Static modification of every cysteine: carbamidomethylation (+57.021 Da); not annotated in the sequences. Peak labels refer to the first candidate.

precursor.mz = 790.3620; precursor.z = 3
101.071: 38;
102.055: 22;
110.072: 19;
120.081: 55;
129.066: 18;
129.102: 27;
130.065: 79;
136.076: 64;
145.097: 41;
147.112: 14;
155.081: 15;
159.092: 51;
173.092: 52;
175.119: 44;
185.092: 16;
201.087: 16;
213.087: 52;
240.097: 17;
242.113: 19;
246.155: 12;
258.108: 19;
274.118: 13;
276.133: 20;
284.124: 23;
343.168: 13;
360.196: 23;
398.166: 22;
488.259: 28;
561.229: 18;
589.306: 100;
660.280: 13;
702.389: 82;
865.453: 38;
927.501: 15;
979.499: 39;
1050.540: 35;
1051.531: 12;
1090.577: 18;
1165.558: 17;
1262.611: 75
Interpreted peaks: 101.071 imm(Q) | 102.055 imm(E) | 136.076 imm(Y) | 145.097 a2 | 155.081 b2-H2O | 159.092 imm(W) | 173.092 b2 | 175.119 y1 | 185.092 int(PD-CO) | 201.087 int(AE) | 213.087 int(PD) | 240.097 int(EQ-H2O) | 242.113 b3-H2O | 246.155 y2 | 258.108 int(EQ) | 274.118 int(SW) | 284.124 int(PDA) | 343.168 y3-NH3 | 360.196 y3 | 398.166 int(PDAN) | 488.259 y4 | 561.229 int(PDANY) | 589.306 y5 | 660.280 b6-H2O | 702.389 y6 | 865.453 y7 | 979.499 y8 | 1050.540 y9 | 1165.558 y10 | 1262.611 y11
Suggested sequence: ATSWTMTAEQPDANYLTQNAR
Reliability: 99%
Molecular formula: C100H153N29O36S; Calculated mass: 2368.0754 Da

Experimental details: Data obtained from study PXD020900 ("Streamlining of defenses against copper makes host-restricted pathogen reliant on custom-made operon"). The sample material stems from Bordetella bronchiseptica. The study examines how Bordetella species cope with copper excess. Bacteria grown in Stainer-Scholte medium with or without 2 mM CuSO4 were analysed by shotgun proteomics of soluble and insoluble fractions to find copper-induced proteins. The sample: material: cells; medium: Stainer-Scholte medium. Protease: trypsin. Acquisition was done on Q Exactive.